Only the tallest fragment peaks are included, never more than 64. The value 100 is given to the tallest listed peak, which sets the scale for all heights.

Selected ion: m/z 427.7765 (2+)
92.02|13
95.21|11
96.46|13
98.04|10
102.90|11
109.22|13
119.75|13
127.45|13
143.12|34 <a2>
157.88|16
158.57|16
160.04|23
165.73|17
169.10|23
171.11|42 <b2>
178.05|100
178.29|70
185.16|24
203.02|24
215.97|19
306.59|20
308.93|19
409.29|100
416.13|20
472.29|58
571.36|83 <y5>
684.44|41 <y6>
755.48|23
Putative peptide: GLLPSVLR (fairly confident)
PTMs: none; Elemental formula: C39H71N11O10; Monoisotopic mass: 853.5385 Da; Mass error: -0.1 ppm; Bonds covered: 2 of 7; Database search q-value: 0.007; Order not shown by the fragments: G1-L2, P4-R8

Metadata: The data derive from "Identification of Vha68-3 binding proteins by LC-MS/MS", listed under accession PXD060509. Species of origin: Drosophila melanogaster. Conditions of this sample: strain: S2 cell line; material: cells; extract: anti-HA immunoprecipitate, in-gel digest. Enzyme used for proteolysis: trypsin. The experiment used Orbitrap Fusion Lumos as its mass spectrometer. Processing: isotope clusters collapsed and converted to charge 1; other peaks left as measured.